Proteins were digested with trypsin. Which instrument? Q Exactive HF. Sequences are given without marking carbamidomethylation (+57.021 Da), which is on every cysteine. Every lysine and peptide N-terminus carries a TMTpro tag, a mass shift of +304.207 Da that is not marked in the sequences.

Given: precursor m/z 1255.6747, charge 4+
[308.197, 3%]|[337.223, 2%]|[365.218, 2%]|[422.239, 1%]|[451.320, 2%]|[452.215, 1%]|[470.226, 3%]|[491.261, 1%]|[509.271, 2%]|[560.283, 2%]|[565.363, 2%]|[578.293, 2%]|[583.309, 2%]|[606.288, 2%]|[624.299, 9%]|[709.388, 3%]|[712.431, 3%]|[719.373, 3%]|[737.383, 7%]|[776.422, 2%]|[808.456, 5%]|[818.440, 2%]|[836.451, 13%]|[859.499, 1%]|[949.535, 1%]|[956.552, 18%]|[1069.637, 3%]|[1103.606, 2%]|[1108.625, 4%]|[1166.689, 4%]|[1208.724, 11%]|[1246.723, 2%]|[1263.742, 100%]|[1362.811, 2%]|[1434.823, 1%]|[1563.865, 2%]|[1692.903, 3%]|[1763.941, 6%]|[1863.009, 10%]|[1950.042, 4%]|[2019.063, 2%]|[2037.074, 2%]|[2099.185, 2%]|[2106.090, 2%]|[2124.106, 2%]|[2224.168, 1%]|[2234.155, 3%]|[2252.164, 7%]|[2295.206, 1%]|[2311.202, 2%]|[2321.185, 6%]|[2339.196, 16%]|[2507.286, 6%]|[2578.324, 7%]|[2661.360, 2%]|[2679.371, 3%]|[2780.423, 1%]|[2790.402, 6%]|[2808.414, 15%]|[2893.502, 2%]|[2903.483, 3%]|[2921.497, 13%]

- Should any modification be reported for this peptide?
  The answer is no.

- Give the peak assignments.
  308.197 internal-PPL
365.218 internal-IPGP
422.239 internal-PGPLG
451.320 y1
470.226 internal-PAATE
509.271 internal-PGPLGS
565.363 y2
583.309 internal-PAATEI
712.431 y3
776.422 b4
859.499 y4
956.552 y5
1069.637 y6
1166.689 y7
1208.724 b5
1246.723 y8-NH3
1263.742 y8
1362.811 y9
1434.823 b7
1563.865 b8
1692.903 b9
1763.941 b10
1863.009 b11
1950.042 b12
2019.063 b13-H2O
2037.074 b13
2099.185 y17
2106.090 b14-H2O
2124.106 b14
2224.168 a15
2234.155 b15-H2O
2252.164 b15
2311.202 a16
2321.185 b16-H2O
2339.196 b16
2507.286 b18
2578.324 b19
2661.360 b20-H2O
2679.371 b20
2780.423 a21
2790.402 b21-H2O
2808.414 b21
2893.502 a22
2903.483 b22-H2O
2921.497 b22

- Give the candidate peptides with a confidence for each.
  SQQQKPEEEAVSSSQSPAATEIPGPLGSDLVPPLPFFNK - 0.99

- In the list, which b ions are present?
  b4, b5, b7, b8, b9, b10, b11, b12, b13, b14, b15, b16, b18, b19, b20, b21 and b22.

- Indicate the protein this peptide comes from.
  Reticulon-1 (Rtn1, Q64548), residues 549 to 587.

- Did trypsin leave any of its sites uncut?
  None present.

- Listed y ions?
  y1, y2, y3, y4, y5, y6, y7, y8, y9 and y17.